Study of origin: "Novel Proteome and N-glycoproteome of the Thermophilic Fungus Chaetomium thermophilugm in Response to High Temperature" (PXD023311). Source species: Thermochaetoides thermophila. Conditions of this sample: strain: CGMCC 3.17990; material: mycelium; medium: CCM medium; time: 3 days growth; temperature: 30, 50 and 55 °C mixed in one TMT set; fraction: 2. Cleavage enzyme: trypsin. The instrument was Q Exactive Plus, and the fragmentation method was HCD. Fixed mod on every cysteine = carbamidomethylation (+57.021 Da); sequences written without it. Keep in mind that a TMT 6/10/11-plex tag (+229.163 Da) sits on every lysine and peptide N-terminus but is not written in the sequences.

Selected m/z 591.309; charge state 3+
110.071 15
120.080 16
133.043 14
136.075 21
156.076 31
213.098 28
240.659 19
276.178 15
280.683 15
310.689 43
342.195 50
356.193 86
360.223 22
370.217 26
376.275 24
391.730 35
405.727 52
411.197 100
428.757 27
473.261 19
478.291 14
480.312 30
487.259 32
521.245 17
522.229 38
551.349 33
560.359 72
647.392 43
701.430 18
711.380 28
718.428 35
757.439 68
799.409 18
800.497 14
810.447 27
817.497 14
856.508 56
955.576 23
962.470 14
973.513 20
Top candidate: IHACVYFIQPTGH, probability 99%
Formula: C79[13C]4H123N20[15N]O20S | Cleavages seen: 8 of 12 | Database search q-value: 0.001 | Source protein: Septin-like protein (CTHT_0032480, G0S572) | Organism: Chaetomium thermophilum | Termini: one end was not made by the enzyme
Peak assignments:
  411.197 y4
  356.193 b4²⁺
  405.727 b5²⁺
  522.229 y5-NH3
  551.349 b3
  487.259 b6²⁺
  156.076 y1
  480.312 b2
  213.098 y2
  711.380 b4
  810.447 b5
  136.075 imm(Y)
  973.513 b6
  240.659 b2²⁺
  799.409 y7
  521.245 y5-H2O
  120.080 imm(F)
  110.071 imm(H)
  276.178 b3²⁺
  962.470 y8
  133.043 imm(C(cam))